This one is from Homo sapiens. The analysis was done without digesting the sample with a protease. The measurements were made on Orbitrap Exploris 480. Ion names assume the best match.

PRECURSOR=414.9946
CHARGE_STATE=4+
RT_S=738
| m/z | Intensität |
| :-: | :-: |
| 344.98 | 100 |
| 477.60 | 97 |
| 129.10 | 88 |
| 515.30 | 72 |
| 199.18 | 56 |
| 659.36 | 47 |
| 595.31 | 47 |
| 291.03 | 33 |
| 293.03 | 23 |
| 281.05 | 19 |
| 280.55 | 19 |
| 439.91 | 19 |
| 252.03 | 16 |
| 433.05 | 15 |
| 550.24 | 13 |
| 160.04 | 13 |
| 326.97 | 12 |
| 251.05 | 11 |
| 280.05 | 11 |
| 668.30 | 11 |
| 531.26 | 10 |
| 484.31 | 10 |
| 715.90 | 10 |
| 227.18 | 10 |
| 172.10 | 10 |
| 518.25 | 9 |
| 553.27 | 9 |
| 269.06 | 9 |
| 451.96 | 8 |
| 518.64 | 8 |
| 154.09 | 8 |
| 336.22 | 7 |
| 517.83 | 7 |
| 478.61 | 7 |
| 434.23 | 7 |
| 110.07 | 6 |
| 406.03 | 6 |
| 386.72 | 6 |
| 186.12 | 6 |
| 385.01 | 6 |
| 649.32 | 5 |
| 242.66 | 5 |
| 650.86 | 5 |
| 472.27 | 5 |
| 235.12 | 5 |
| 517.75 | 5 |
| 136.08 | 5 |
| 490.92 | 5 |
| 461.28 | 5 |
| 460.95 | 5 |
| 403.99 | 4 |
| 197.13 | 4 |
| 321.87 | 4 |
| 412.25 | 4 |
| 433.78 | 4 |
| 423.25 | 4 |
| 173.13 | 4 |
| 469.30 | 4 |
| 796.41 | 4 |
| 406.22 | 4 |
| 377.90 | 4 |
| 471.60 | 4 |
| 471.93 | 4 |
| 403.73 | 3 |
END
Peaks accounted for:
y4	553.27
y5 +D	668.30
y9^2	531.26
y10^2 +K	595.31
y11^2 +K	659.36
y11^3	439.91
y12^2 +I	715.90
y12^3	477.60
y13^3 +I	515.30
y13^4	386.72
b2 +II	227.18
a2	199.18
internal KG	186.12
Imm-H	110.07
Imm-Y	136.08
Peptide matches:
- IIIKKGHAKDSQRY (almost certain)
Mods: none
Chemical formula: C74H125N23O20
Monoisotopic mass: 1655.9471 Da
Mass error: +1.3 ppm
Bonds covered: 7 of 13
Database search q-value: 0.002
Observed mass: 1655.949 Da